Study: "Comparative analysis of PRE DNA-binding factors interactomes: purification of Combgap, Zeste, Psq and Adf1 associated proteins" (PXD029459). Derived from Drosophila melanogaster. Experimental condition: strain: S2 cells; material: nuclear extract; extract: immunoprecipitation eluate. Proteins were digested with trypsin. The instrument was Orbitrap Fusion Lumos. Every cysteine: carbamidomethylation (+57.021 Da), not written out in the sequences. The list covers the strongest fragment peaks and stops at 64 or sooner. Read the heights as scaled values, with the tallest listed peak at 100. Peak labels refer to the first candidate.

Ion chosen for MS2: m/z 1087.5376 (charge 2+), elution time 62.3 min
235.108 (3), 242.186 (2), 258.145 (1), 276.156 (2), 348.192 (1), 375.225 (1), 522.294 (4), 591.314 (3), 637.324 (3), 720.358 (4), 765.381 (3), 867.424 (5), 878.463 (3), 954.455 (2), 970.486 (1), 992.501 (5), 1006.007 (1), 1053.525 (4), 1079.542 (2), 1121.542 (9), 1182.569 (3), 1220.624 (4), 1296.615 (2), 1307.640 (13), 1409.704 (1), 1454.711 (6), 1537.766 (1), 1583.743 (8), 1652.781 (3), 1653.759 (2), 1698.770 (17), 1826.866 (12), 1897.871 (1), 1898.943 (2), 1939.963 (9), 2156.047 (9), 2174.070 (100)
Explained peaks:
- 276.156: y2
- 375.225: y3
- 522.294: y4
- 637.324: y5
- 765.381: y6
- 878.463: y7
- 992.501: y8
- 1121.542: y9
- 1220.624: y10
- 1307.640: y11
- 1454.711: y12
- 1583.743: y13
- 1698.770: y14
- 1826.866: y15
- 1939.963: y16
- 970.486: y16++
- 1006.007: y17++
- 235.108: b2
- 348.192: b3
- 591.314: b5
- 720.358: b6
- 867.424: b7
- 954.455: b8
- 1053.525: b9
- 1182.569: b10
- 1296.615: b11
- 1409.704: b12
- 1537.766: b13
- 1652.781: b14
- 1898.943: b16
- 258.145: y2-H2O
- 2174.070: precursor
- 242.186: internal LK
Rank 1: YALKDEFSVENLQDFVEK (99%)
Modifications: none
Chemical formula: C99H148N22O33
Theoretical neutral mass: 2173.0579 Da
Mass error: +1.3 ppm
Share of listed intensity explained: 94%
Measured neutral mass: 2173.061 Da
Residues the ladder does not order: E17-K18